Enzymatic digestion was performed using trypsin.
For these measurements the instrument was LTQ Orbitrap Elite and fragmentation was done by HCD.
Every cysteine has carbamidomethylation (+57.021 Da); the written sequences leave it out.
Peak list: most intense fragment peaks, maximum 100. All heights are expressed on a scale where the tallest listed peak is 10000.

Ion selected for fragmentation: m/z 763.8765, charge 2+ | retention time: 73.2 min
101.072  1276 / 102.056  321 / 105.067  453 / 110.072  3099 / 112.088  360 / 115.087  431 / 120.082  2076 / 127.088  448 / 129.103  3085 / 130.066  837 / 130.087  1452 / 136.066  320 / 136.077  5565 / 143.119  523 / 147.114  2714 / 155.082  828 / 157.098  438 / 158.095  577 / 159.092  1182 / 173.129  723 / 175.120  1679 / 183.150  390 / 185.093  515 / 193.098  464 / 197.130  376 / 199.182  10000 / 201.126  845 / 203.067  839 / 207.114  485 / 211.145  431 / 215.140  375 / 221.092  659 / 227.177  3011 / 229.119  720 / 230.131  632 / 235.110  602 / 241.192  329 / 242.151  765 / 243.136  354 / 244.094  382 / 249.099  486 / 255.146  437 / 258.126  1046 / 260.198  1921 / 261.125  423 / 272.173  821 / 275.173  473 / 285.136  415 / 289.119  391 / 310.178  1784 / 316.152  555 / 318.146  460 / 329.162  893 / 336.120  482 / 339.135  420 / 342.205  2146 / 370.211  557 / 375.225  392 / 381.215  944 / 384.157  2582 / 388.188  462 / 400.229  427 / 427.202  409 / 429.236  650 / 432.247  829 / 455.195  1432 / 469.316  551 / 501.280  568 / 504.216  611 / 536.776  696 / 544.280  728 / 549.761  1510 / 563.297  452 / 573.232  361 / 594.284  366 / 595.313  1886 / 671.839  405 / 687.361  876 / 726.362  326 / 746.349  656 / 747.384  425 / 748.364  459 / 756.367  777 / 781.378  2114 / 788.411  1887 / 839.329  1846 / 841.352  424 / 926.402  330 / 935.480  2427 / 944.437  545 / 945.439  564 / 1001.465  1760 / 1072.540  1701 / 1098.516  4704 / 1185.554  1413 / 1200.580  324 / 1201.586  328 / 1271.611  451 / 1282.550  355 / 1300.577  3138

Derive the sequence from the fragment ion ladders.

The precursor at m/z 763.8765, charge 2+, has a neutral mass of 1525.738 Da.

Reading the y ions from the C-terminus, with water plus a proton (19.018) as the start:
y1 147.114: +128.096 = K
y2 260.198: +113.084 = L/I
y3 375.225: +115.027 = D
y4 432.247: +57.022 = G
y5 595.313: +163.066 = Y
y ion 781.378: +186.065 = tentatively W, or A + D, or E + G, order unknown
y ion 944.437: +163.059 = Y
y ion 1001.465: +57.028 = G
y ion 1098.516: +97.051 = P
y ion 1185.554: +87.038 = S
y ion 1300.577: +115.023 = D
From: last y ion; to: whole peptide (MH+); difference: 226.17 = perhaps L/I + L/I

Beginning at a proton (1.007), read the b ions from the N-terminus:
b2 227.177: +226.170 = perhaps L/I + L/I
b3 342.205: +115.028 = D
b4 429.236: +87.031 = S

From these steps alone: <gap 226.170>DSPGY<gap 186.065>YGDLK. Each L may be isoleucine.

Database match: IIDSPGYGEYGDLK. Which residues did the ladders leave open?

II weighs 226.168, for the gap of 226.170.
GE weighs 186.064, for the gap of 186.065.
The peptide's calculated mass is 1525.730 Da.

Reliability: secure, 99%
Assignments: 102.056 = immonium E, 127.088 = int(PG-CO), 129.103 = y1-H2O, 130.087 = y1-NH3, 136.077 = immonium Y, 147.114 = y1, 155.082 = int(PG), 157.098 = int(SP-CO), 185.093 = int(SP), 193.098 = int(GY-CO), 199.182 = a2, 201.126 = int(ID-CO), 203.067 = int(DS), 221.092 = int(GY), 227.177 = b2, 229.119 = int(ID), 260.198 = y2, 316.152 = int(IDS), 318.146 = int(PGY), 336.120 = int(YGD), 342.205 = b3, 375.225 = y3, 429.236 = b4, 432.247 = y4, 549.761 = y10^2, 595.313 = y5, 781.378 = y7, 944.437 = y8, 945.439 = y8 13C, 1001.465 = y9, 1098.516 = y10, 1185.554 = y11, 1300.577 = y12